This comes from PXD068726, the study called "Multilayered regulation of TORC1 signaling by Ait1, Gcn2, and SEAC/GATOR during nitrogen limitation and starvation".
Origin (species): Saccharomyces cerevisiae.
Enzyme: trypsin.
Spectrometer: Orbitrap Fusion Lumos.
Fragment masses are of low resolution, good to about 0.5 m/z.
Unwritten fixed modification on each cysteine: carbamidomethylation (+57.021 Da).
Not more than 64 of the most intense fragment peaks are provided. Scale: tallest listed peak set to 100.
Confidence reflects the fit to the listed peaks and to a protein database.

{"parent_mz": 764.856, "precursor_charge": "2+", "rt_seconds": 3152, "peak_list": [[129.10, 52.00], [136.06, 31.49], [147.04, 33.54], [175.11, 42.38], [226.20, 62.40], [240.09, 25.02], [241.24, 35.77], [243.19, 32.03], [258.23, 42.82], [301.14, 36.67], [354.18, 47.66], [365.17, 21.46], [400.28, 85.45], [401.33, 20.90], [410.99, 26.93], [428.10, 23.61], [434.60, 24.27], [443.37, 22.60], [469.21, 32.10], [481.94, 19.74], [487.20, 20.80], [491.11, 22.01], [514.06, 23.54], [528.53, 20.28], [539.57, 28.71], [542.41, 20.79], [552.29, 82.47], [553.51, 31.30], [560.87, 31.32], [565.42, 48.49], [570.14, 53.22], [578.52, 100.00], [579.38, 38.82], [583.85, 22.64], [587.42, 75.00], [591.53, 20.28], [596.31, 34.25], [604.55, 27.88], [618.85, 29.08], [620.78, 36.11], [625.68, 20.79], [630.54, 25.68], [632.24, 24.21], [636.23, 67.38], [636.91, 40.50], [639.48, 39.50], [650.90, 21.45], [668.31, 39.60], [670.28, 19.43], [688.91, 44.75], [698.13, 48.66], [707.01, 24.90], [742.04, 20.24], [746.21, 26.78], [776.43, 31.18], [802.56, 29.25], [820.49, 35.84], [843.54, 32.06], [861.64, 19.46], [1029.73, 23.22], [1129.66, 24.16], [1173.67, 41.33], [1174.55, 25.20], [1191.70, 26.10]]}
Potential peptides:
1) EQPQQHITS[Phospho]PQR	50%
2) EQPQQHIT[Phospho]SPQR	45%
Protein's organism: Saccharomyces cerevisiae
Observed mass: 1527.697 Da
Marked peaks for the leading candidate: 175.11 is y1 | 240.09 is b2-H2O | 258.23 is b2 | 400.28 is y3 | 401.33 is y3 isotope | 410.99 is y7-H3PO4 2+ | 469.21 is y4-H3PO4 | 481.94 is b8 2+ | 668.31 is y5 | 820.49 is y7-H3PO4 | 861.64 is b7 | 1129.66 is b9 | 1173.67 is y10-H3PO4